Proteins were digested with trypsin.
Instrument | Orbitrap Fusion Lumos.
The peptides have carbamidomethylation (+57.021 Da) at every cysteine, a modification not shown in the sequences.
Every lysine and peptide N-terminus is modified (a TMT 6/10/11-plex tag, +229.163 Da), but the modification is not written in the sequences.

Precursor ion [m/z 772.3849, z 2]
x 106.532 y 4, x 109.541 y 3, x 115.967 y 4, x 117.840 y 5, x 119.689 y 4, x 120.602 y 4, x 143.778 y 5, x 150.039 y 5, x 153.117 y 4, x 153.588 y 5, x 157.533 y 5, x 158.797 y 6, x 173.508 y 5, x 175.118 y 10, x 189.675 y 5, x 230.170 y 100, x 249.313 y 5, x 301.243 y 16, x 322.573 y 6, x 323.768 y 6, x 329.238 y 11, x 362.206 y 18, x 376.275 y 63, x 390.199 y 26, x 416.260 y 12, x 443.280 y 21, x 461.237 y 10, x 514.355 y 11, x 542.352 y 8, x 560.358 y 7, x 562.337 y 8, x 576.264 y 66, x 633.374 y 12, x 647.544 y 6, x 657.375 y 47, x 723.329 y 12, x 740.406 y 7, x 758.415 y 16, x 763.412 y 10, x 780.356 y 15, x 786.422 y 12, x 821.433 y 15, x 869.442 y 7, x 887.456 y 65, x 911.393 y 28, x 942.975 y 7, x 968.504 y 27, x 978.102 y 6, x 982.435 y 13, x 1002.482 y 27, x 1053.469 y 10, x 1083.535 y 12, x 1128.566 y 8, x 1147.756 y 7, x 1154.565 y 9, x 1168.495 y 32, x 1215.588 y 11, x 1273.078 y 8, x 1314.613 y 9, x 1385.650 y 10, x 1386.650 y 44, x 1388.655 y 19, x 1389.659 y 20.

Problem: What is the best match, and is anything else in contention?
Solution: CADFGMAADK (confident)

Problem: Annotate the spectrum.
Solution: 230.170 (tag ion) | 362.206 (a1) | 376.275 (y1) | 390.199 (b1) | 461.237 (b2) | 562.337 (y3) | 576.264 (b3) | 633.374 (y4) | 723.329 (b4) | 780.356 (b5) | 821.433 (y6) | 911.393 (b6) | 968.504 (y7) | 982.435 (b7) | 1053.469 (b8) | 1083.535 (y8) | 1154.565 (y9) | 1168.495 (b9)
Further peaks fit a co-eluting peptide: VNVDEVGGEALGR, charge 2, m/z 772.42; its peaks: 175.118 (y1) | 416.260 (y4) | 443.280 (b2) | 542.352 (b3) | 657.375 (b4) | 758.415 (y8) | 786.422 (b5) | 887.456 (y9) | 1002.482 (y10) | 1128.566 (b9) | 1215.588 (y12)